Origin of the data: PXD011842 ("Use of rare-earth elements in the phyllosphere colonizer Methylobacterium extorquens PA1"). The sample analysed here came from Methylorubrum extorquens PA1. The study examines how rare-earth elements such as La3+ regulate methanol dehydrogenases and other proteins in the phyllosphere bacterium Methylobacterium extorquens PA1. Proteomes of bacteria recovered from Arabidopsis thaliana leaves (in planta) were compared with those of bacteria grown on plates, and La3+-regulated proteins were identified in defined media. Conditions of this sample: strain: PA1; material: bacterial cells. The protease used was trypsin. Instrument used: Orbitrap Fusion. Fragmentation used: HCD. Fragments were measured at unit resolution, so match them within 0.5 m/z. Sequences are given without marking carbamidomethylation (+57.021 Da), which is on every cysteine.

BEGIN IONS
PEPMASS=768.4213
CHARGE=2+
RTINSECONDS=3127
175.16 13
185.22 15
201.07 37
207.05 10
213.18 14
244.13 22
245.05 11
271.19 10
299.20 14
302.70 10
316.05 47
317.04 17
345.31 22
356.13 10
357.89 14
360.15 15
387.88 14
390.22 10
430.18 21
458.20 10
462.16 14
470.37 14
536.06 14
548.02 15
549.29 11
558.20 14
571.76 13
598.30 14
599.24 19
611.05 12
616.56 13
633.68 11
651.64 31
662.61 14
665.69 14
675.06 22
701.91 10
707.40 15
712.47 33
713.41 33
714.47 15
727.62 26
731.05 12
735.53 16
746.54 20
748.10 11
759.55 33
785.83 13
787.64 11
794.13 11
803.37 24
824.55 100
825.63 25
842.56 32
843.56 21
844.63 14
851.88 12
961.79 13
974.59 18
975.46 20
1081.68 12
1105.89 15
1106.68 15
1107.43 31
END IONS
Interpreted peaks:
175.16: y1
430.18: y4
651.64: y12(2+)
712.47: b6
727.62: y7
759.55: parent-18(2+)
824.55: y8
825.63: y8 iso1
1106.68: b10
Peptide: YALNLHPSPLPTGR
Match confidence: 95%
Precursor mass error: +1.6 ppm
Intensity explained: 25%
Cleavages seen: 5 of 13
Observed mass: 1534.828 Da
Stretches of unproven order: Y1-A2, L3-H6, S8-L10, P11-G13